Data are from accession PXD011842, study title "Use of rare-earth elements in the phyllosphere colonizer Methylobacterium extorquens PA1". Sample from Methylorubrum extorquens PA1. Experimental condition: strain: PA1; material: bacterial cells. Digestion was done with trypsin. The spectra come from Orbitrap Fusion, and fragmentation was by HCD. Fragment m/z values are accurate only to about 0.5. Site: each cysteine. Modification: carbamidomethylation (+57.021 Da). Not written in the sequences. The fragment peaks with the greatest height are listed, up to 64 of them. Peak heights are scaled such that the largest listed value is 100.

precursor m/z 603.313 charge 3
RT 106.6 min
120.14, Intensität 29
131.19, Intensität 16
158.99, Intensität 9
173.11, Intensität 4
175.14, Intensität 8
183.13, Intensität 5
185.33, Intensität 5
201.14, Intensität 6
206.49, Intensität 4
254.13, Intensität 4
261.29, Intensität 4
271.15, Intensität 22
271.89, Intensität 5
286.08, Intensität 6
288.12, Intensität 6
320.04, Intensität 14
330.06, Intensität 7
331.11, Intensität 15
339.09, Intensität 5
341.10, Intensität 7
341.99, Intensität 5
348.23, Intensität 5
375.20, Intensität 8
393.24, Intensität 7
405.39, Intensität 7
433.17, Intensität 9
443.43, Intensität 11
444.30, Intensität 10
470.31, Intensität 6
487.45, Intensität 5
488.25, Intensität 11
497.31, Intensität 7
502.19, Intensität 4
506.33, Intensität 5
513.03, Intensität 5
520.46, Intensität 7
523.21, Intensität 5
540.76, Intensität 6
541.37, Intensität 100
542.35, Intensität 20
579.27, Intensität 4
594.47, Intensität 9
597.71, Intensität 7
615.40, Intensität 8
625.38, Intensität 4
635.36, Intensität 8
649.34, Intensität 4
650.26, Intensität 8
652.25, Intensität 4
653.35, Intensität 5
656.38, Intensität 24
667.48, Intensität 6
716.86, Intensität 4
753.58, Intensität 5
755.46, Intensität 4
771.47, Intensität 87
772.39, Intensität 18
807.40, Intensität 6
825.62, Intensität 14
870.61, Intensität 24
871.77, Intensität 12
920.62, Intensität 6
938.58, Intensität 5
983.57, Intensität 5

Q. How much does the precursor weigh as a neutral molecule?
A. Take the m/z, subtract 1.00728, multiply what remains by 3, and you get 1806.917 Da.

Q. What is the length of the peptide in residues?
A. 17 amino acid residues.

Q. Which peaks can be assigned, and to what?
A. 175.14 [y1 +R], 331.11 [y3 +GV], 541.37 [y5 +PL], 271.15 [y5++], 656.38 [y6 +D], 771.47 [y7 +D], 870.61 [y8 +V], 983.57 [y9 +L], 825.62 [y15++], 158.99 [b2 +SA], 393.24 [b4 +FS], 506.33 [b5 +L], 653.35 [b6 +F], 938.58 [b9 +GDL], 288.12 [b3-H2O], 375.20 [b4-H2O], 488.25 [b5-H2O], 635.36 [b6-H2O], 807.40 [b8-H2O], 131.19 [a2], 120.14 [immonium F], 542.35 [y5 isotope], 772.39 [y7 isotope], 871.77 [y8 isotope]

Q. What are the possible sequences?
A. SAFSLFGDLVDDPLGVR
Estimated confidence: 0.99

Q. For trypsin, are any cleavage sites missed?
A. No, none.

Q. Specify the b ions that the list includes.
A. b2, b4, b5, b6 and b9.